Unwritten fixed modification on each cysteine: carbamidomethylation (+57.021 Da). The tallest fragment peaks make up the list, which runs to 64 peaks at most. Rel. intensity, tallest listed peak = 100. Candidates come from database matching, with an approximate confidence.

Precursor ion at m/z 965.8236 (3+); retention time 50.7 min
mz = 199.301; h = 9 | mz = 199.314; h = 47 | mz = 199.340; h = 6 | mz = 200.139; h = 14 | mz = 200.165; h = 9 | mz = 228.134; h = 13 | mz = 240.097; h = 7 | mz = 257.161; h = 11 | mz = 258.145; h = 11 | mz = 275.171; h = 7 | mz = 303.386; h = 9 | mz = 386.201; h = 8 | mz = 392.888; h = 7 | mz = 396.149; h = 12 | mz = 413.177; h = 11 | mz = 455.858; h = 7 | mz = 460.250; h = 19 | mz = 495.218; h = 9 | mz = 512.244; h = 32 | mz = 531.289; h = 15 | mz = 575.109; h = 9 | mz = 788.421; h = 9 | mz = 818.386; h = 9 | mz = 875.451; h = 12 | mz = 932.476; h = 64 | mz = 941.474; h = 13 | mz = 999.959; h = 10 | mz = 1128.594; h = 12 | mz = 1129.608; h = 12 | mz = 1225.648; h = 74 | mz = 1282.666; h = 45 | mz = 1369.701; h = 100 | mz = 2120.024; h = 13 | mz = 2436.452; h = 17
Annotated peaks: y(2) +QK at 275.171 | y(4) +GQ at 460.250 | y(5) +A at 531.289 | y(8) +GTV at 788.421 | y(9) +S at 875.451 | y(10) +G at 932.476 | y(12) +PV at 1128.594 | y(13) +P at 1225.648 | y(14) +G at 1282.666 | y(15) +S at 1369.701 | b(2) +NI at 228.134 | y(2)-H2O at 257.161 | y(2)-NH3 at 258.145 | y(3)-NH3 at 386.201 | a(2) at 200.139 | int. PSGGN at 413.177 | int. PSGGNV at 512.244
Best candidate: NITSTNSVVVPSGGNVSGPPVGSGTVAGQQK [very likely, 90%]
Monoisotopic mass: 2894.4734 Da
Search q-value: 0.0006
Precursor neutral mass: 2894.449 Da

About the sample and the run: Organism(s): Schistosoma mansoni. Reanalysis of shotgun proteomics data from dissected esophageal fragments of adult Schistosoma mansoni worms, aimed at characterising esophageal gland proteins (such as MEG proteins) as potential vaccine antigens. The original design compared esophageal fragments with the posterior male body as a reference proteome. Experimental condition: material: esophageal fragment of adult worm; time: adult, 45 days after mouse infection. The sample was digested using trypsin. Which instrument? Q Exactive HF.